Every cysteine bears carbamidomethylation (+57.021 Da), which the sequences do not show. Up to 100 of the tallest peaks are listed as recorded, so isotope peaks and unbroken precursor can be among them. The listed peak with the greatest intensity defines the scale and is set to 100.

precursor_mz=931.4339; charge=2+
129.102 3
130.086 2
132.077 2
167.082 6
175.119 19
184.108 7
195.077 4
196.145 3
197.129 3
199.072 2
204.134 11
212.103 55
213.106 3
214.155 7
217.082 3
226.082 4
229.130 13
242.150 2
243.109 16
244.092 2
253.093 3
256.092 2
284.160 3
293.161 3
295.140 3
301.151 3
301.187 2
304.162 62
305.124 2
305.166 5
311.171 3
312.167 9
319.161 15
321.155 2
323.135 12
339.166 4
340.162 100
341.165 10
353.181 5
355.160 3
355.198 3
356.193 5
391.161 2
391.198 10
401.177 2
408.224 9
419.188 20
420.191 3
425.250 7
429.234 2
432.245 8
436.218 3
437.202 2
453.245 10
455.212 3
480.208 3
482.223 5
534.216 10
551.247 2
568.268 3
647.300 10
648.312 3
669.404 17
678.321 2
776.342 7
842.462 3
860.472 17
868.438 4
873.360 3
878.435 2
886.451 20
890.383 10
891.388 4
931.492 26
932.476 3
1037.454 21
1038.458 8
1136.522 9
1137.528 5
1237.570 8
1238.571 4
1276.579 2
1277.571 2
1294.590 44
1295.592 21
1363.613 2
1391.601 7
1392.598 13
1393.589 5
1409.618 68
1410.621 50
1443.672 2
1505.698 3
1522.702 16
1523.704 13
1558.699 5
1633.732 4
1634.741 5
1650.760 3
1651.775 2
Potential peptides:
  PNQIN(deam)GTVFNEIDDER (prob. 99%)
Precursor error: +2.3 ppm
Explained intensity: 75%
Cleavages seen: 14 of 15
From protein: Formin-like protein 2 (FMNL2, Q96PY5)
Position in protein: 636-651
Identified fragments: {"340.16": "b3", "1409.62": "y12", "304.16": "y2", "212.10": "b2", "1410.62": "y12 isotope", "1294.59": "y11", "1295.59": "y11 isotope", "1037.45": "y8", "419.19": "y3", "175.12": "y1", "1522.70": "y13", "243.11": "int(NQ)", "1523.70": "y13 isotope", "1392.60": "y12-NH3", "323.14": "b3-NH3", "341.17": "b3 isotope", "534.22": "y4", "647.30": "y5", "890.38": "y7", "453.25": "b4", "312.17": "a3", "1136.52": "y9", "1038.46": "y8 isotope", "1237.57": "y10", "776.34": "y6", "184.11": "a2", "214.16": "int(QI-CO)", "1391.60": "y12-H2O", "425.25": "a4", "1393.59": "y12-NH3 isotope", "1634.74": "y14-NH3 isotope", "356.19": "int(NQI)", "1558.70": "b14", "305.17": "y2 isotope", "1137.53": "y9 isotope", "891.39": "y7 isotope", "226.08": "int(NE-H2O)", "195.08": "b2-NH3", "1238.57": "y10 isotope", "1633.73": "y14-NH3", "873.36": "y7-NH3", "568.27": "b5", "1650.76": "y14", "436.22": "b4-NH3", "213.11": "b2 isotope", "420.19": "y3 isotope", "1277.57": "y11-NH3", "1651.78": "y14 isotope", "401.18": "y3-H2O", "1276.58": "y11-H2O", "551.25": "b5-NH3", "244.09": "int(NE)", "242.15": "int(QI)", "1443.67": "b13", "391.16": "int(FNE)"}

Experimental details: The biological source of the sample is Homo sapiens. The sample: clinical group: histologically normal; time: fetal; material: brain; extract: basic reversed-phase peptide fractionation; method: basic reversed-phase fractionation, LTQ Orbitrap Elite; fraction: 12. Digestion: trypsin. The fragments were produced by HCD.